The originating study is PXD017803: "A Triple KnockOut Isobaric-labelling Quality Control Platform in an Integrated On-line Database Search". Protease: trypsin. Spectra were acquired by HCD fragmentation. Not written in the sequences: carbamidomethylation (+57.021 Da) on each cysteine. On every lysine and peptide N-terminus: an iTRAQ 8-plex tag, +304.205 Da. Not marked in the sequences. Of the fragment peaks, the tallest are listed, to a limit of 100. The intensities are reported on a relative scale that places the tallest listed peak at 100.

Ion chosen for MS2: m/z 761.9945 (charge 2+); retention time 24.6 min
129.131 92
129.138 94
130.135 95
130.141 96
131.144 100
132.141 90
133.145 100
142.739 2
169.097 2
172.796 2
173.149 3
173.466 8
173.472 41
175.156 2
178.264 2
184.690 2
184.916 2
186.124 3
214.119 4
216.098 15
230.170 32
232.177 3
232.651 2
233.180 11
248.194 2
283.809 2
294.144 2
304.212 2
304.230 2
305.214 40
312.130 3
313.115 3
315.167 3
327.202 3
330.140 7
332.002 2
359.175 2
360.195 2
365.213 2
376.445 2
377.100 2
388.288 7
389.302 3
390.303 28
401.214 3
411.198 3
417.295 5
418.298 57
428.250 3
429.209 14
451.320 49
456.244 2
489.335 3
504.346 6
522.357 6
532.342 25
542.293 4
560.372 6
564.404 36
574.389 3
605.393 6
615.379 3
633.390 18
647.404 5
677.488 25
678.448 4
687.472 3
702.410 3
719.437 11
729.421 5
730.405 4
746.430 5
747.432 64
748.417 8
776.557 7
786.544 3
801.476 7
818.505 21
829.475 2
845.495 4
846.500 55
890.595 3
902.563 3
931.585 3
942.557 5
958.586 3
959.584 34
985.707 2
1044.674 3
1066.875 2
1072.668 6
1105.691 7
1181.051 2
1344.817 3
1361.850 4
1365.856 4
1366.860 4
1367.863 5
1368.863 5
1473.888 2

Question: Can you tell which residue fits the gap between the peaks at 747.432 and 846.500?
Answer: The interval measures 99.068 and matches valine (V), residue mass 99.068.

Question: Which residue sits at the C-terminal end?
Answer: K, lysine.

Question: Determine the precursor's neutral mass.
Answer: Take the m/z, subtract 1.00728, multiply what remains by 2, and you get 1521.974 Da.

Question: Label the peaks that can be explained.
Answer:
451.32 y1
564.40 y2
677.49 y3
776.56 y4
890.60 y5
1105.69 y7
418.30 b1
532.34 b2
633.39 b3
747.43 b4
846.50 b5
959.58 b6
1072.67 b7
615.38 b3-H2O
729.42 b4-H2O
730.41 b4-NH3
829.48 b5-NH3
942.56 b6-NH3
390.30 a1
504.35 a2
605.39 a3
719.44 a4
818.51 a5
931.59 a6
1044.67 a7
312.13 internal NTN-H2O
315.17 internal TNV
327.20 internal NVI
330.14 internal NTN
428.25 internal TNVI
429.21 internal NTNV
305.21 cleaved tag

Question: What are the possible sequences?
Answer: LNTNVILK (prob. 99%)

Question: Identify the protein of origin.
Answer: Threonine dehydratase, mitochondrial (ILV1, P00927), residues 91 to 98.

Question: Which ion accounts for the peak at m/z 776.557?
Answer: The m/z 776.557 peak is y4, meaning the last 4 residues (VILK), charge 1+.

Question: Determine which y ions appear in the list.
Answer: y1, y2, y3, y4, y5 and y7.

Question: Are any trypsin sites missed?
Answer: No.